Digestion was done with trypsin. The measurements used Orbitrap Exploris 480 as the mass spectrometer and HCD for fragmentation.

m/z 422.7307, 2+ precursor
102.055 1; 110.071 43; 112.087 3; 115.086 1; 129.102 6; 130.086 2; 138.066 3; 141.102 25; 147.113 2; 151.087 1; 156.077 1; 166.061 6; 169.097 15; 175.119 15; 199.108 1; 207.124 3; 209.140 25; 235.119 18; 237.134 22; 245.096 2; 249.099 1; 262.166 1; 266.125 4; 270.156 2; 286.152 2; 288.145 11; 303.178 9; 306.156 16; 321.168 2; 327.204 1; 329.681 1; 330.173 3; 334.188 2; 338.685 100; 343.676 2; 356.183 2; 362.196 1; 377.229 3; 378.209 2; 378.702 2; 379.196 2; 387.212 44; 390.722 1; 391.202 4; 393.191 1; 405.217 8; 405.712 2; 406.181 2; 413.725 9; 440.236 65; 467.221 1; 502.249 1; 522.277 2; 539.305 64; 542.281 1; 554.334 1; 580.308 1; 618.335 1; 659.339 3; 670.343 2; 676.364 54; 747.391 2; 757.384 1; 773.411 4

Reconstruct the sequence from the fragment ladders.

The 2+ precursor at m/z 422.7307 corresponds to a neutral mass of 843.447 Da.

Start at 19.018 (water plus a proton) and follow the y series from the C-terminus:
y1 175.119: +156.101 = R
y2 303.178: +128.059 = Q
y3 440.236: +137.058 = H
y4 539.305: +99.069 = V
y5 676.364: +137.059 = H
y6 773.411: +97.047 = P
Last y ion to whole peptide (MH+): 71.04 = A

b series read N-terminus first; origin at a proton (1.007):
b2 169.097: +168.090 = a mass that would fit A + P
b3 306.156: +137.059 = H
b5 542.281: +236.125 = a mass that would fit H + V
b6 670.343: +128.062 = Q
Subtract the last b ion from the whole peptide (MH+, less water): 156.10 = R

Peptide matched to the spectrum: APHVHQR, computed mass 843.446 Da.

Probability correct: 99%
Explained peaks:
immonium H 110.071
immonium R-NH3 112.087
a2 141.102
b2-H2O 151.087
b2 169.097
y1 175.119
int. PH-CO 207.124
int. HV-CO 209.140
int. PH 235.119
int. HV 237.134
int. HQ 266.125
y4 2+ 270.156
y2-NH3 286.152
b3-H2O 288.145
y2 303.178
b3 306.156
y5-NH3 2+ 330.173
int. PHV 334.188
y5 2+ 338.685
y6-NH3 2+ 378.702
y6 2+ 387.212
parent-H2O 2+ 413.725
y3 440.236
int. HVHQ 502.249
y4-NH3 522.277
y4 539.305
b5 542.281
y5-NH3 659.339
b6 670.343
y5 676.364
y6 773.411